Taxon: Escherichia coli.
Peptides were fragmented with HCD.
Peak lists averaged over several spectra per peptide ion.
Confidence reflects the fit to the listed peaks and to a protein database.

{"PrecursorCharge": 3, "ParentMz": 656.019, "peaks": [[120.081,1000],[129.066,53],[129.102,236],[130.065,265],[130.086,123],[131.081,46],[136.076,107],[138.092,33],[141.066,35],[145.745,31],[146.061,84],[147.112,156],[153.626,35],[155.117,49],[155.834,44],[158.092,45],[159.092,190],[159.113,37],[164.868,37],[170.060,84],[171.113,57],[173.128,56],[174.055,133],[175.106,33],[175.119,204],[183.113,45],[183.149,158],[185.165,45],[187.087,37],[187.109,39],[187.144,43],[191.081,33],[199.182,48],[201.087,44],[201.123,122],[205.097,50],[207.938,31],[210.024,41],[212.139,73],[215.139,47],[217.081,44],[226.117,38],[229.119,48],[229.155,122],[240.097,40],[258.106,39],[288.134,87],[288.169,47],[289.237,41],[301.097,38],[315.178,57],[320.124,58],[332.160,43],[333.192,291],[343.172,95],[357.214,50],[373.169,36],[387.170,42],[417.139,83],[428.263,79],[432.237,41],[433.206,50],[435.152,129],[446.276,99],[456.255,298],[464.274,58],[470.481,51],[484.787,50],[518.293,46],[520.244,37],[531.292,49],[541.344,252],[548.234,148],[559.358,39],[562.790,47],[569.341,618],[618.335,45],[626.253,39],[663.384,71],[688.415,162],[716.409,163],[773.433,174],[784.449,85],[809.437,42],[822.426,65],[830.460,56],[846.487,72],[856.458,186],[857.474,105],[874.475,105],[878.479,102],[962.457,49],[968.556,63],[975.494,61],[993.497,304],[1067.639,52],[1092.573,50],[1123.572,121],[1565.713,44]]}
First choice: RGELLFGTVDTW(diox)LIWK
Chance of being right: 0.99
Modifications: dioxidation on W12
Intensity explained: 61%
Stretches of unproven order: R1-E3, T11-W12
Assigned peaks:
120.08  imm(F)
129.10  y1-H2O
130.09  y1-NH3
147.11  y1
159.09  imm(W)
173.13  internal TV-CO
183.11  internal TV-H2O
201.12  internal TV
205.10  internal FG
217.08  internal DT
315.18  a3
320.12  internal TW(diox)
332.16  internal W(diox)L
333.19  y2
343.17  b3
373.17  internal GTVD
417.14  internal DTW(diox)-H2O
428.26  y3-H2O
433.21  internal TW(diox)L
435.15  internal DTW(diox)
446.28  y3
456.26  b4
541.34  y4-H2O
548.23  internal DTW(diox)L
559.36  y4
569.34  b5
688.42  a6
716.41  b6
773.43  b7
846.49  a8
856.46  b8-H2O
857.47  b8-H2O isotope
874.48  b8
878.48  y6
975.49  y7-H2O
993.50  y7
1092.57  y8